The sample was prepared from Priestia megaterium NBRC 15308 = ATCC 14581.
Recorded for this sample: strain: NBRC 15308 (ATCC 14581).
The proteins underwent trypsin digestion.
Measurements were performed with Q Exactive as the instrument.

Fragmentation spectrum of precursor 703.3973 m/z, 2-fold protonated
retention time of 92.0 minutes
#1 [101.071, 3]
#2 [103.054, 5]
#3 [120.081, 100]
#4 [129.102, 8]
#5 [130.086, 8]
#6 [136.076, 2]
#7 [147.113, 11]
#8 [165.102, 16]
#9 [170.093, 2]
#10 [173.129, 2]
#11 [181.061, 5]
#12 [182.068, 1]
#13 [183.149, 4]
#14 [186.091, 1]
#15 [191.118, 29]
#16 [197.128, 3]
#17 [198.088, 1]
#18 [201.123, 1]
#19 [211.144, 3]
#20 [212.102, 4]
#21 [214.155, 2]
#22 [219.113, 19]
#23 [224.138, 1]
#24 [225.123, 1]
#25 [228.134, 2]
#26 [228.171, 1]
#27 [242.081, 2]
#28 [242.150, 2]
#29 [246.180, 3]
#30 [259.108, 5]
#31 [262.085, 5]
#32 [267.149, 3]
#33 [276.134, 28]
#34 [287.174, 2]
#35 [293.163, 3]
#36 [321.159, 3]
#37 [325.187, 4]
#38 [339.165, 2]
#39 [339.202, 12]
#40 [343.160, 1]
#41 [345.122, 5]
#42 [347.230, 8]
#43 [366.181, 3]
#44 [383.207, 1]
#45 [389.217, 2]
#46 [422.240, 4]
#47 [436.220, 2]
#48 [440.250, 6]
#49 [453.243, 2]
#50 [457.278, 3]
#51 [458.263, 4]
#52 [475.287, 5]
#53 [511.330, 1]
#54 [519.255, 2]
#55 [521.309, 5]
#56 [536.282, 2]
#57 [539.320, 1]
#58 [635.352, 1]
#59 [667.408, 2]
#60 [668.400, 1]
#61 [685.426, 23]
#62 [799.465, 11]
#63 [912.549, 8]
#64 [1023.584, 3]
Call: AFFQLNPLQTVK - 99%
PTMs: none
Molecular formula: C67H104N16O17
Theoretical neutral mass: 1404.7765 Da
Error: +2.5 ppm
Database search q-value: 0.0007
Protein match: 23S rRNA (Uracil-5-)-methyltransferase RumA (rumA, A0A0B6AMA0)
Residues: 290-301
Neutral mass: 1404.780 Da
Fragment annotation: Imm-F = 120.081; a2 = 191.118; FQ internal = 276.134; y6 = 685.426; b2 = 219.113; PLQ internal = 339.202; y1 = 147.113; y7 = 799.465; y8 = 912.549; y3 = 347.230; y1-17 = 130.086; y1-18 = 129.102; PLQT internal = 440.250; y4 = 475.287; LNP internal = 325.187; PL-28 internal = 183.149; y4-17 = 458.263; NP internal = 212.102; PL internal = 211.144; y4-18 = 457.278; y2 = 246.180; b3 = 366.181; Imm-Q = 101.071; y9-17 = 1023.584; TV-28 internal = 173.129; LN internal = 228.134; QL internal = 242.150; FQL internal = 389.217; y6-18 = 667.408; QLNP internal = 453.243; QL-28 internal = 214.155; TV internal = 201.123; y6-17 = 668.400; y2-18 = 228.171; PLQTV internal = 539.320